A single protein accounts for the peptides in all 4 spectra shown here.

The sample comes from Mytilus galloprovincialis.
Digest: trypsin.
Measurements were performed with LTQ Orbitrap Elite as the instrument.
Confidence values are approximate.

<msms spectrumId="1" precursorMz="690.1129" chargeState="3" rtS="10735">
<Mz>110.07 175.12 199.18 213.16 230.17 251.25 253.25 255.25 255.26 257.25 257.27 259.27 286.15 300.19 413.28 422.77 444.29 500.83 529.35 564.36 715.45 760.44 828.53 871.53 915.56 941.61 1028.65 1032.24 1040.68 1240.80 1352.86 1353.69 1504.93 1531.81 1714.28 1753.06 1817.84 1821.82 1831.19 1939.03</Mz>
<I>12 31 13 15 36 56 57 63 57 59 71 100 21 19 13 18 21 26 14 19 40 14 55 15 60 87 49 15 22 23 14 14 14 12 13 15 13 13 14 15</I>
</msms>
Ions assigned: y1+ (175.12) | y4+ (529.35) | y6+ (715.45) | y7+ (828.53) | y8+ (941.61) | y9+ (1040.68) | y12+ (1352.86) | b3++ (422.77) | b4+ (915.56) | b5+ (1028.65) | b6++ (564.36) | b7+ (1240.80) | y2-NH3+ (286.15) | internal LSV (300.19) | internal VLLS (413.28) | intact tag (230.17)
Hits:
  [TMT6plex]-K[TMT6plex]EQALVLLSVLIQR (prob. 99%)

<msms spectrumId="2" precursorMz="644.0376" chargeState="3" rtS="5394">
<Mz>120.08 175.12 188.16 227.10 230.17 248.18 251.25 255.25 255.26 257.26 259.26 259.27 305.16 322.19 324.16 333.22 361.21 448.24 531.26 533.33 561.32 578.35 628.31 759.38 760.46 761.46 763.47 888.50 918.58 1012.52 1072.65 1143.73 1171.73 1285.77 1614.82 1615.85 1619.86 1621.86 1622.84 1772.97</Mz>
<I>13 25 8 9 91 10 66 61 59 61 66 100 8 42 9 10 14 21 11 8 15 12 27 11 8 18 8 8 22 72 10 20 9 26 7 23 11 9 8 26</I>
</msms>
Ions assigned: y1+ (175.12) | y2+ (322.19) | y6+ (759.38) | y9+ (1012.52) | b1+ (361.21) | b2+ (448.24) | b3+ (561.32) | b4+ (918.58) | b6+ (1072.65) | b7+ (1171.73) | b8+ (1285.77) | y2-NH3+ (305.16) | y4-NH3+ (531.26) | y5-NH3+ (628.31) | a1+ (333.22) | a3+ (533.33) | a7+ (1143.73) | internal PPE (324.16) | imm(F) (120.08) | intact tag (230.17)
Hits:
  [TMT6plex]-MSLK[TMT6plex]PGVNPPEFR (prob. 99%)

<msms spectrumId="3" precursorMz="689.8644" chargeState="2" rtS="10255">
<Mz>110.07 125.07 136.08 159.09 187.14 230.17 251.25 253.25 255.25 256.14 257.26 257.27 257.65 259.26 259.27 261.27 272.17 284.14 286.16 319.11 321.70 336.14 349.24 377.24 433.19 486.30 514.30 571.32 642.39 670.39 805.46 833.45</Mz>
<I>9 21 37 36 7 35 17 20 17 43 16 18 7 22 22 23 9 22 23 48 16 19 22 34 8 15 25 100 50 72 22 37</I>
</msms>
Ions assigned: y2+ (336.14) | y3+ (433.19) | b1+ (377.24) | b2+ (514.30) | b3+ (571.32) | b4+ (670.39) | b5+ (833.45) | a1+ (349.24) | a2+ (486.30) | a4+ (642.39) | a5+ (805.46) | internal PW-CO (256.14) | internal PW (284.14) | imm(H) (110.07) | imm(Y) (136.08) | imm(W) (159.09) | intact tag (230.17)
Hits:
  [TMT6plex]-FHGVYLPWM (prob. 99%)

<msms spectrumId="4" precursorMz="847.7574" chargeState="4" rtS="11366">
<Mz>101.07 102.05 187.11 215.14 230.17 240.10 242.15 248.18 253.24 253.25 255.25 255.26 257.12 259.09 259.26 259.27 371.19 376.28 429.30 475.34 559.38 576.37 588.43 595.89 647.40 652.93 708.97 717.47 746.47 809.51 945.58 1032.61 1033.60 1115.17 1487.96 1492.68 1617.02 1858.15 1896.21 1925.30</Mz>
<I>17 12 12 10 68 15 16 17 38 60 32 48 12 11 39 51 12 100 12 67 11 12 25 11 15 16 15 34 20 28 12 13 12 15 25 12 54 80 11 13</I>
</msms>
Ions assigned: y1+ (376.28) | y2+ (475.34) | y3+ (588.43) | y4+ (717.47) | y6+ (945.58) | y7+ (1032.61) | b2+ (429.30) | b3+ (576.37) | b4+ (647.40) | b5+ (746.47) | b7++ (595.89) | b9++ (708.97) | b10+ (1487.96) | b11+ (1617.02) | b13+ (1858.15) | internal VS (187.11) | internal IQ (242.15) | internal QQ (257.12) | internal EE (259.09) | internal EIQ (371.19) | imm(Q) (101.07) | imm(E) (102.05) | intact tag (230.17)
Hits:
  AK[TMT6plex]FAVSK[TMT6plex]LIAEIQLEQQSVEELVK[TMT6plex] (prob. 99%)

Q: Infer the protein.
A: Vitellogenin (MGAL_10B083961, A0A8B6F3S5).